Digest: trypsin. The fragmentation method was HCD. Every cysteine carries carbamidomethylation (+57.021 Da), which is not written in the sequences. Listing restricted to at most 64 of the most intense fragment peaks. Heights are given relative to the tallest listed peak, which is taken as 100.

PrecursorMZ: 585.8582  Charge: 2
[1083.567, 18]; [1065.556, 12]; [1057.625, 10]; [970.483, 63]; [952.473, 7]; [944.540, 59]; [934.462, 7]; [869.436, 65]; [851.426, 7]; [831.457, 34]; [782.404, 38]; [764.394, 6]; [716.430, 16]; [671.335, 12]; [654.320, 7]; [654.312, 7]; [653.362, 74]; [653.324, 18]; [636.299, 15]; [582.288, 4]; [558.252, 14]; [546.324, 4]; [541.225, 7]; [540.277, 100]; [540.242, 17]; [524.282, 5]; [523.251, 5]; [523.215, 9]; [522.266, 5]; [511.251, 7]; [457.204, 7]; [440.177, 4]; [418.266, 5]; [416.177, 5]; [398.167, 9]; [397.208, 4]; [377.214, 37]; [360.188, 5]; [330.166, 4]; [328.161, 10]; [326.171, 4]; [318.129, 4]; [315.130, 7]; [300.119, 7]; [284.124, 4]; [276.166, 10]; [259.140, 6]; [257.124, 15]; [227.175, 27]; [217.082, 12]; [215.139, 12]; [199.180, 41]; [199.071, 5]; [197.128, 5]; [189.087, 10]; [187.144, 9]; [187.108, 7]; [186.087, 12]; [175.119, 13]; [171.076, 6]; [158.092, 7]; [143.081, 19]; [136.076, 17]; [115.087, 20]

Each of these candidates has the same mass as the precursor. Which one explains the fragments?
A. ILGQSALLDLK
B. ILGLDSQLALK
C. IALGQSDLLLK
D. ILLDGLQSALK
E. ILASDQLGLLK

Select D (ILLDGLQSALK). Matched b and y ions by option: 3 for A, 3 for B, 1 for C, 7 for D and 3 for E.

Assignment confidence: firm, 99%
Peak assignments:
418.266	y4
546.324	y5
716.430	y7
831.457	y8
944.540	y9
1057.625	y10
227.175	b2
199.180	a2
Another precursor seems to contribute: AANAETILTSELYTTR/3 at m/z 585.30, with b2 143.081, y1 175.119, b3 257.124, y2 276.166, b4 328.161, y3 377.214, b5 457.204, y4 540.277, b6 558.252, y5 653.362, b7 671.335, y6 782.404, y7 869.436, y8 970.483, y9 1083.567